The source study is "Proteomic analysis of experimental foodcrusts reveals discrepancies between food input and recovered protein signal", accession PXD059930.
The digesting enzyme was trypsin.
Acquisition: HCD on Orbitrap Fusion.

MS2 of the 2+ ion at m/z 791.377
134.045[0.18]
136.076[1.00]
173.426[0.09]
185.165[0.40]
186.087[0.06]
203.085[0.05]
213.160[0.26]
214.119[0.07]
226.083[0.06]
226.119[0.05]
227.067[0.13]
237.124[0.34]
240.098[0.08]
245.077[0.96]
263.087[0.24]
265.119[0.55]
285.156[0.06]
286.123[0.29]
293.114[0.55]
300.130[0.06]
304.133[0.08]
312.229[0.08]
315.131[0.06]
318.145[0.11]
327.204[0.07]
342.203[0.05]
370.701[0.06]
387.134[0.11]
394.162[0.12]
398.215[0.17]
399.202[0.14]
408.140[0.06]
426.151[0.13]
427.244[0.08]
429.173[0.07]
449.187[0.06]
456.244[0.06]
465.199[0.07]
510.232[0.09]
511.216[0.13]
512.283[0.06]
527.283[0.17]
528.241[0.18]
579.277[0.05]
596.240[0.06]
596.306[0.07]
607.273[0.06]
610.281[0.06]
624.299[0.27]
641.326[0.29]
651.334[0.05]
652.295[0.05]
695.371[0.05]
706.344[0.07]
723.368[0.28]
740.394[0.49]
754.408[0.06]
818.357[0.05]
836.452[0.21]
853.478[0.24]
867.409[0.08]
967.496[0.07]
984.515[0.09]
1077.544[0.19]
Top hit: VIENANVIMATYED (secure)
Modifications: none
Chemical formula: C68H108N16O25S
Bond coverage: 11 of 13
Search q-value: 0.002
From protein: Elongation factor 2 (O23755)
Precursor neutral mass: 1580.739 Da
Order not fixed by the main ion series: V1-I2, A10-T11
Labelled peaks: 134.045 y1+, 136.076 Imm-Y, 185.165 a2+, 186.087 internal-NA, 203.085 internal-MA, 213.160 b2+, 214.119 internal-NV, 237.124 internal-TY-CO, 245.077 y2-H2O+, 263.087 y2+, 265.119 internal-TY, 285.156 internal-ANV, 286.123 internal-MAT-H2O, 293.114 internal-YE, 300.130 internal-NAN, 304.133 internal-MAT, 315.131 internal-ENA, 327.204 internal-NVI, 342.203 b3+, 394.162 internal-TYE, 408.140 y3-H2O+, 426.151 y3+, 429.173 internal-ENAN, 456.244 b4+, 465.199 internal-ATYE, 527.283 b5+, 624.299 b6-NH3+, 641.326 b6+, 723.368 b7-NH3+, 740.394 b7+, 836.452 b8-NH3+, 853.478 b8+, 967.496 b9-NH3+, 984.515 b9+